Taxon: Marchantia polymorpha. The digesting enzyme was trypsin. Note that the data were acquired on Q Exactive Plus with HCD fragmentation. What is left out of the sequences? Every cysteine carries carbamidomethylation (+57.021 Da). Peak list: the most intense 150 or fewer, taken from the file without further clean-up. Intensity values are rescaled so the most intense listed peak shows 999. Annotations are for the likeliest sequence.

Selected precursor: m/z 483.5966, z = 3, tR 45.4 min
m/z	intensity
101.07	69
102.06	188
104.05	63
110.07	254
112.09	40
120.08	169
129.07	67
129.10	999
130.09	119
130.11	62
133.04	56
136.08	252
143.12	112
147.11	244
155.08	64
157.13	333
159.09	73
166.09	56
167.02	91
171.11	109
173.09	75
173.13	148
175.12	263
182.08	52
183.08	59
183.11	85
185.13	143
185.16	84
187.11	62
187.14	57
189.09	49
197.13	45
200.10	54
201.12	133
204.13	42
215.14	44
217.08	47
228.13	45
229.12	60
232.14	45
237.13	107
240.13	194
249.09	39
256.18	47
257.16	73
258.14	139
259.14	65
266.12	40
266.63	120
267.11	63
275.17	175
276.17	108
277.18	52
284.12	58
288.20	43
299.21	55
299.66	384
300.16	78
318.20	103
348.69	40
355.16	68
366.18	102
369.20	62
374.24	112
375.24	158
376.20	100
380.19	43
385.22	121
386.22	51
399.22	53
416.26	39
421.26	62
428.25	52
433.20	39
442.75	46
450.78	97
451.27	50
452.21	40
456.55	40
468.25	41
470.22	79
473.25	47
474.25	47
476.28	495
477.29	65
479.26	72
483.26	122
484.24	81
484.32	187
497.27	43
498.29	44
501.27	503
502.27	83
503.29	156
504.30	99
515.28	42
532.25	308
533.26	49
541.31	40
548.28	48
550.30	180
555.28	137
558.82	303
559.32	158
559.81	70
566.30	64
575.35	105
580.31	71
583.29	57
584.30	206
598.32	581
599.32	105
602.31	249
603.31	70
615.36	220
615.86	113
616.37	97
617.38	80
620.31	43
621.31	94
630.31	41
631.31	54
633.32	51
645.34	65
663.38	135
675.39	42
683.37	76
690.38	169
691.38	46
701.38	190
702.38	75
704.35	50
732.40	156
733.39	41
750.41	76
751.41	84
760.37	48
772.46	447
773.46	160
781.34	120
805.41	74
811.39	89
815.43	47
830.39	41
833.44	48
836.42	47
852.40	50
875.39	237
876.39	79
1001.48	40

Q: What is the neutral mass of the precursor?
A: Neutral mass = 3 × (m/z − 1.00728) = 1447.768 Da.

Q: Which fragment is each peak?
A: 147.11 is y(1) | 275.17 is y(3) | 501.27 is y(5) | 598.32 is y(6) | 299.66 is y(6)^2 | 583.29 is y(11)^2 | 185.13 is b(2) | 421.26 is b(4) | 550.30 is b(5) | 663.38 is b(6) | 750.41 is b(7) | 129.10 is y(1)-H2O | 130.09 is y(1)-NH3 | 201.12 is y(2)-NH3 | 257.16 is y(3)-H2O | 258.14 is y(3)-NH3 | 580.31 is y(6)-H2O | 732.40 is b(7)-H2O | 157.13 is a(2) | 284.12 is internal PEG | 355.16 is internal PEGA | 366.18 is internal VHE | 380.19 is internal HEL | 399.22 is internal LSTP | 479.26 is internal LVHE | 102.06 is imm(E) | 110.07 is imm(H) | 130.11 is y(1)-H2O 13C | 300.16 is y(6)^2 13C | 502.27 is y(5) 13C | 599.32 is y(6) 13C

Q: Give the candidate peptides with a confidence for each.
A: ALVHELSTPPEGAK (0.99)
Likely co-fragmented peptide: RVEM[+15.9949]LDDVTVTR/3 at m/z 483.92, with 175.12 is y(1) | 256.18 is b(2) | 276.17 is y(2) | 375.24 is y(3) | 385.22 is b(3) | 476.28 is y(4) | 532.25 is b(4) | 575.35 is y(5) | 645.34 is b(5) | 690.38 is y(6) | 760.37 is b(6) | 805.41 is y(7) | 875.39 is b(7)